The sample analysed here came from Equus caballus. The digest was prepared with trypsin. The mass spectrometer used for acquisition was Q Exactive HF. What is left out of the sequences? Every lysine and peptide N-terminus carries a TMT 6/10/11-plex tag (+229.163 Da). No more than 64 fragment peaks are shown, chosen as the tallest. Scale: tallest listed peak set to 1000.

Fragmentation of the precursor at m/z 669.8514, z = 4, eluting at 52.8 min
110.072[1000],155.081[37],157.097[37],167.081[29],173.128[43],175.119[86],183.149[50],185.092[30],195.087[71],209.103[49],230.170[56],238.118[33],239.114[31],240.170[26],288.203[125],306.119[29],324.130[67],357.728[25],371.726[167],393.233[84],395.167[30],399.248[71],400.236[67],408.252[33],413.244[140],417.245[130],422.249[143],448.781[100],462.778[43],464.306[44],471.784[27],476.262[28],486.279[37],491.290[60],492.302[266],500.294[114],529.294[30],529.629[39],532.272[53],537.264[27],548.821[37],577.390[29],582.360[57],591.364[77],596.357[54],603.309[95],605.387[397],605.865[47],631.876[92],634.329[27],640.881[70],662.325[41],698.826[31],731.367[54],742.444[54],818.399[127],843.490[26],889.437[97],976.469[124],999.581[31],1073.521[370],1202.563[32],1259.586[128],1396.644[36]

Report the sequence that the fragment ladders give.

Neutral mass 2675.376 Da (precursor m/z 669.8514, 4+).

From the C-terminus, the y series, with water plus one proton (19.018) as its origin:
y1 175.119: +156.101 = R
y2 288.203: +113.084 = L/I
y3 417.245: +129.042 = E
y4 532.272: +115.027 = D
y5 603.309: +71.037 = A
y6 731.367: +128.058 = Q
y7 818.399: +87.032 = S
y8 889.437: +71.038 = A
y9 976.469: +87.032 = S
y10 1073.521: +97.052 = P
y11 1202.563: +129.042 = E
y12 1259.586: +57.023 = G
y13 1396.644: +137.058 = H
Difference between MH+ and the last y ion: 1279.74 = a stretch of undetermined residues

Beginning at a proton (1.007), read the b ions from the N-terminus:
b1 393.233: +392.226 = Y with the terminal +229.16
b2 492.302: +99.069 = V
b3 605.387: +113.085 = L/I
b4 742.444: +137.057 = H
b5 843.490: +101.046 = T
b ion 999.581: +156.091 = tentatively R, or G + V, order unknown

Between the cleavages of b 999.581 and y 1396.644, by the precursor mass: 281.17 = a stretch of undetermined residues

Sequence with mass gaps: YVLHT<156.091><281.17>HGEPSASQADELR. Any L could be I.

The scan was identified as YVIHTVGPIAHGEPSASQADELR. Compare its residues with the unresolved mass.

156.091 = VG (calculated 156.090)
281.17 = PIA (calculated 281.174)
Whole peptide: calculated 2675.387 Da, measured 2675.376.

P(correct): 0.99
Fragment assignments: 175.119 [y(1)] | 288.203 [y(2)] | 417.245 [y(3)] | 532.272 [y(4)] | 603.309 [y(5)] | 731.367 [y(6)] | 818.399 [y(7)] | 889.437 [y(8)] | 976.469 [y(9)] | 1073.521 [y(10)] | 537.264 [y(10)++] | 1202.563 [y(11)] | 1259.586 [y(12)] | 1396.644 [y(13)] | 698.826 [y(13)++] | 393.233 [b(1)] | 492.302 [b(2)] | 605.387 [b(3)] | 742.444 [b(4)] | 371.726 [b(4)++] | 843.490 [b(5)] | 422.249 [b(5)++] | 471.784 [b(6)++] | 999.581 [b(7)] | 500.294 [b(7)++] | 548.821 [b(8)++] | 640.881 [b(10)++] | 413.244 [b(5)-H2O++] | 462.778 [b(6)-H2O++] | 491.290 [b(7)-H2O++] | 596.357 [b(9)-H2O++] | 631.876 [b(10)-H2O++] | 464.306 [a(2)] | 577.390 [a(3)] | 155.081 [GP internal] | 157.097 [VG internal] | 167.081 [PS-H2O internal] | 185.092 [PS internal] | 195.087 [HG internal] | 209.103 [AH internal] | 239.114 [HT internal] | 306.119 [HGE-H2O internal] | 324.130 [HGE internal] | 395.167 [AHGE internal] | 476.262 [PIAHG internal] | 110.072 [immonium H] | 230.170 [tag ion]